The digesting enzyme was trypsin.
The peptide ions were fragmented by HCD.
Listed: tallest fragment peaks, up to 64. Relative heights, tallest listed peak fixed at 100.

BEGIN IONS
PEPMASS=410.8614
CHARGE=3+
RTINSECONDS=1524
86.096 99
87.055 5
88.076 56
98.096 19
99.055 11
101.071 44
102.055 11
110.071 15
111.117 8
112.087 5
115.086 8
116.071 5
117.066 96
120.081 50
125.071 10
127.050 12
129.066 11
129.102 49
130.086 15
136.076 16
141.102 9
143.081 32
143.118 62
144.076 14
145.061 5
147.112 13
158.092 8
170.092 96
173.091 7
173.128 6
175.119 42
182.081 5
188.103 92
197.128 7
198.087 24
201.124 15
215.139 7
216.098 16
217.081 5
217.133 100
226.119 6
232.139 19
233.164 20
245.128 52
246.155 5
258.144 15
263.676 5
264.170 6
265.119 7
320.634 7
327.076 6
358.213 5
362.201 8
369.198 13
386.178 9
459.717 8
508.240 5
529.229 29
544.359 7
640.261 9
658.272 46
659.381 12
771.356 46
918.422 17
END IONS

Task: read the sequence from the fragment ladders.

A precursor at m/z 410.8614 with charge 3+ means a neutral mass of 1229.562 Da.

With water plus a proton (19.018) as the starting point, the y ladder from the C-terminus reads:
y1 175.119: +156.101 = R
y2 232.139: +57.020 = G
y3 369.198: +137.059 = H
y4 529.229: +160.031 = C(+57.02)
y5 658.272: +129.043 = E
y6 771.356: +113.084 = L/I
y7 918.422: +147.066 = F
Interval from the last y ion to the full peptide (MH+): 312.15 = unidentified residues

Beginning at a proton (1.007), read the b ions from the N-terminus:
b1 145.061: +144.054 = S with the terminal +57.02
b2 216.098: +71.037 = A

From b 216.098, y 918.422 and the neutral mass: 97.06 = P

The peptide that matches is [Carbamidomethyl]-SAPFIEC[Carbamidomethyl]HGR, with a calculated mass of 1229.561 Da. The ladders do not distinguish L from I.

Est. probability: 85%
Matched peaks: 175.119 is y1, 232.139 is y2, 369.198 is y3, 529.229 is y4, 265.119 is y4++, 658.272 is y5, 771.356 is y6, 386.178 is y6++, 918.422 is y7, 459.717 is y7++, 508.240 is y8++, 145.061 is b1, 216.098 is b2, 158.092 is y1-NH3, 640.261 is y5-H2O, 320.634 is y5-H2O++, 198.087 is b2-H2O, 117.066 is a1, 188.103 is a2, 217.133 is internal PF-CO, 245.128 is internal PF, 358.213 is internal PFI, 86.096 is imm L/I, 102.055 is imm E, 110.071 is imm H, 112.087 is imm R-NH3, 120.081 is imm F